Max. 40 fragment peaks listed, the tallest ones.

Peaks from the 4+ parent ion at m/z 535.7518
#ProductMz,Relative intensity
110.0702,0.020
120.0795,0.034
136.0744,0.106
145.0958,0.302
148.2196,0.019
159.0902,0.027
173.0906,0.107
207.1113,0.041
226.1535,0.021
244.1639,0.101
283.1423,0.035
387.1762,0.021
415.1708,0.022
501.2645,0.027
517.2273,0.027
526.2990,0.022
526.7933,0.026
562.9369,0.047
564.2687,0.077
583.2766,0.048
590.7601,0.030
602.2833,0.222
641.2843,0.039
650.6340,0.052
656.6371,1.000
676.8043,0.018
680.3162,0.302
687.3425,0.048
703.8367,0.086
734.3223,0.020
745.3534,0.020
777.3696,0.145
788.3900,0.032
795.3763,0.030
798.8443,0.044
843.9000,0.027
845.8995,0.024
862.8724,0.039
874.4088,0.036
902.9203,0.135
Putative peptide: TAYGGHFGREEFTWEQPK
Confidence: high
Modified residues: none | Theoretical neutral mass: 2138.9810 Da | Matched intensity: 85% | Cleavages seen: 11 of 17
Explained peaks:
y2	244.16
y4	501.26
y5	687.34
y6	788.39
y11²⁺	703.84
y12²⁺	777.37
y13²⁺	845.90
y13³⁺	564.27
y14²⁺	874.41
y14³⁺	583.28
y15²⁺	902.92
y15³⁺	602.28
y16³⁺	656.64
y17³⁺	680.32
b2	173.09
b7	734.32
b12²⁺	676.80
y2-H2O	226.15
a2	145.10
internal-YGGH	415.17
imm. H	110.07
imm. F	120.08
imm. Y	136.07
imm. W	159.09

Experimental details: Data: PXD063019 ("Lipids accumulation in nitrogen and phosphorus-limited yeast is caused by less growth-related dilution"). The study covers Yarrowia lipolytica and Rhodotorula toruloides. The peptides come from proteins digested with trypsin. Frag. method: HCD.